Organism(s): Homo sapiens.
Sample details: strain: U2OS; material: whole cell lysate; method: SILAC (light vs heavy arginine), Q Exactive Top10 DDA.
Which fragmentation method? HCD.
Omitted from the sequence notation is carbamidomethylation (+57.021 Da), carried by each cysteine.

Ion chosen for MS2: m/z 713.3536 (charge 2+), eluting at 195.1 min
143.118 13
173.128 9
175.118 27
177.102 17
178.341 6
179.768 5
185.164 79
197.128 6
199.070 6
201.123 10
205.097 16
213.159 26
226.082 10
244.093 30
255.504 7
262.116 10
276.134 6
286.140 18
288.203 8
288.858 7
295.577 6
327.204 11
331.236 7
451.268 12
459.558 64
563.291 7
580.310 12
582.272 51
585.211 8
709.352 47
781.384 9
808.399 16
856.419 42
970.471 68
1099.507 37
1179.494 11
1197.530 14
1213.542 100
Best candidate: LVNENFEEYLR, confident, 99%
Modifications: none
Monoisotopic mass: 1424.6936 Da
Precursor mass error: -0.7 ppm
Explained intensity: 63%
Protein's organism: Homo sapiens
Measured neutral mass: 1424.693 Da
Residues whose order the peaks leave open: L1-V2
Peak identities: 175.12 is y1, 185.16 is a2, 213.16 is b2, 226.08 is NE-H2O internal, 244.09 is NE internal, 262.12 is NF internal, 288.20 is y2, 327.20 is b3, 451.27 is y3, 563.29 is y4-NH3, 580.31 is y4, 709.35 is y5, 856.42 is y6, 970.47 is y7, 1099.51 is y8, 1213.54 is y9